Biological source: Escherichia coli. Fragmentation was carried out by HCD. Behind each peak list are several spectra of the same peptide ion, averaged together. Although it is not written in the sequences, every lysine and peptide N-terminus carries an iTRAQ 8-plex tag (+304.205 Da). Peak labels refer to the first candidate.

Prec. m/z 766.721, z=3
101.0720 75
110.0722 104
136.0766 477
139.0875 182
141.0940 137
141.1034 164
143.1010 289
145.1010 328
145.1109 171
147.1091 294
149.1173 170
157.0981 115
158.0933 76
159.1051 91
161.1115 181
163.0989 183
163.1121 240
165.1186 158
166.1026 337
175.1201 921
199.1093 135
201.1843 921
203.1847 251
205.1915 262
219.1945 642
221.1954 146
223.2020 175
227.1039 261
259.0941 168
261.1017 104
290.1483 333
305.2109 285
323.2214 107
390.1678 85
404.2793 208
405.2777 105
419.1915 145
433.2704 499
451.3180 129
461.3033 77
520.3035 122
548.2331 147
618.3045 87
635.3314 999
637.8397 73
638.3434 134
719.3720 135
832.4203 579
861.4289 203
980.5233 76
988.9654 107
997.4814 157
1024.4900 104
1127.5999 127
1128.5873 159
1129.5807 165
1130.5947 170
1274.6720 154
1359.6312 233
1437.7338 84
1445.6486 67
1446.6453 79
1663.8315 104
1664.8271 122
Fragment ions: {"175.1201": "y1 +R", "290.1483": "y2 +D", "419.1915": "y3 +E", "548.2331": "y4 +E", "1127.5999": "y6 +FK", "1274.6720": "y7 +F", "637.8397": "y7^2", "1437.7338": "y8 +Y", "719.3720": "y8^2", "1663.8315": "y10 +PE", "832.4203": "y10^2", "433.2704": "b1 +Q", "520.3035": "b2 +S", "635.3314": "b3 +D", "861.4289": "b5 +PE", "1024.4900": "b6 +Y", "158.0933": "y1-NH3", "618.3045": "b3-NH3", "405.2777": "a1", "390.1678": "internal PEY", "101.0720": "Q immonium", "136.0766": "Y immonium", "305.2109": "cleaved tag", "1128.5873": "y6 13C", "1129.5807": "y6 13C2", "1130.5947": "y6 13C3", "1664.8271": "y10 13C"}
Top candidate: QSDPEYFFKEEDR
Confidence: 99%
Mods: only the fixed ones; Intensity explained: 46%; Backbone bonds with an ion: 10 of 12; Protein match: Tyrosine--tRNA ligase (tyrS, P0AGJ9)